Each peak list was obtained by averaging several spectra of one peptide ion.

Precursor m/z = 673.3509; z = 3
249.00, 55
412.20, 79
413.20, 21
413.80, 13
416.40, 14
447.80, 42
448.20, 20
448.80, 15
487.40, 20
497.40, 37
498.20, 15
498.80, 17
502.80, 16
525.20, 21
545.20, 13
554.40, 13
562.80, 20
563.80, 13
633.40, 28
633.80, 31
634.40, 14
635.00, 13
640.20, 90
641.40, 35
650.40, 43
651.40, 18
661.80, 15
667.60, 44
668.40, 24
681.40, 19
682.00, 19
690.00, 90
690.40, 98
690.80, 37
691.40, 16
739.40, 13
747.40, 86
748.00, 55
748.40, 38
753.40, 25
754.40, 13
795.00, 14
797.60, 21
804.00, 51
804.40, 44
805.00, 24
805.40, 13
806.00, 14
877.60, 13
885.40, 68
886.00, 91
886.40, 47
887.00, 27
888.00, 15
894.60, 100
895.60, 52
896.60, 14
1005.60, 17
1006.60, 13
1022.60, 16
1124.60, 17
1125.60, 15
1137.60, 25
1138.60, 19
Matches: {"Q[-17.0265]HYIDLKDQPFYAGLVK": "very high, 99%"}
Modified residues: cyclisation to pyroglutamate on Q1 | Formula: C96H140N22O26 | Theoretical neutral mass: 2017.0309 Da | Backbone bonds with an ion: 12 of 16
Marked peaks: b2+ (249.00), b3+ (412.20), b3+ M+1 (413.20), y4+ (416.40), y8++ (447.80), y5+ (487.40), b8++ or y13+++ (498.80), b4+ (525.20), b9++ (562.80), y11++ (633.80), b5+ (640.20), y6+ (650.40), y6+ M+1 (651.40), precursor-H2O+++ (667.60), y12++ (690.00), y13++ (747.40), b6+ (753.40), b6+ M+1 (754.40), y7+ (797.60), y14++ (804.00), y15++ (885.40), y8+ (894.60), y8+ M+1 (895.60), y9+ (1022.60), b9+ (1124.60), b9+ M+1 (1125.60), y10+ (1137.60), y10+ M+1 (1138.60)

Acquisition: Sample: Danio rerio. Which fragmentation method? CID. Fragment tolerance: 0.5 m/z.